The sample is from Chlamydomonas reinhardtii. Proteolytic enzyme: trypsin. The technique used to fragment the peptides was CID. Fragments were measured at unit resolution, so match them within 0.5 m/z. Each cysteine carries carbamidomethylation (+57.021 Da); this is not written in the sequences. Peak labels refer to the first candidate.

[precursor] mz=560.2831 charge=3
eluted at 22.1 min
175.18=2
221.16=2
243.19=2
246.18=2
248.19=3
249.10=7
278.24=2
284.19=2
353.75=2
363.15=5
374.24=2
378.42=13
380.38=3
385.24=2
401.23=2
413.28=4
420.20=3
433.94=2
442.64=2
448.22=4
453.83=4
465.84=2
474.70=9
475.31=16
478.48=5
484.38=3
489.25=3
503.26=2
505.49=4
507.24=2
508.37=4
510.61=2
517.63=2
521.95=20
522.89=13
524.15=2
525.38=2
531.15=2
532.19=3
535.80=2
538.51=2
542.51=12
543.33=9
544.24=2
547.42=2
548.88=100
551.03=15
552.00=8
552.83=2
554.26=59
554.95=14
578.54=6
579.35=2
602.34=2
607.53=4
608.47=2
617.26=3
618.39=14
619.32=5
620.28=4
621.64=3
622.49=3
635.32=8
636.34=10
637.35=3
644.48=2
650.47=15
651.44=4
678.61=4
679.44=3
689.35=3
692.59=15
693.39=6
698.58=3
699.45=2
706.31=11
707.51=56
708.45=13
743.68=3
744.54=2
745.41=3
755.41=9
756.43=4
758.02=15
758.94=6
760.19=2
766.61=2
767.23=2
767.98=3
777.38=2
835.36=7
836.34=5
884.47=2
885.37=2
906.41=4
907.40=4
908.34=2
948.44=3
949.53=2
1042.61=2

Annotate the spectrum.
| m/z | ion |
|---|---|
| 554.26 | parent-H2O(3+) |
| 707.51 | y14(2+) |
| 521.95 | y10(2+) |
| 692.59 | b14-H2O(2+) |
| 758.02 | b15-H2O(2+) |
| 551.03 | b11-H2O(2+) |
| 650.47 | y13(2+) |
| 618.39 | y6 |
| 378.42 | y7(2+) |
| 706.31 | b7-H2O |
| 755.41 | y7 |
| 249.10 | b2-NH3 |
| 756.43 | y7+i |
| 448.22 | y4 |
| 420.20 | b4-NH3 |
| 884.47 | y8 |
| 507.24 | b5-NH3 |
| 885.37 | y8+i |

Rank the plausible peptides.
- QHNGSISAEHGIGLMK, probability 99%

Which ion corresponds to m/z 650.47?
Ion: y13(2+). m/z: 650.47. Corresponds to the last 13 residues (GSISAEHGIGLMK), charge 2+.

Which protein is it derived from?
FAD-binding PCMH-type domain-containing protein (CHLRE_08g370550v5, A0A2K3DH85), residues 543 to 558.

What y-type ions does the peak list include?
y4, y6, y7, y8, y10, y13 and y14.

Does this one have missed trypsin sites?
No site was missed.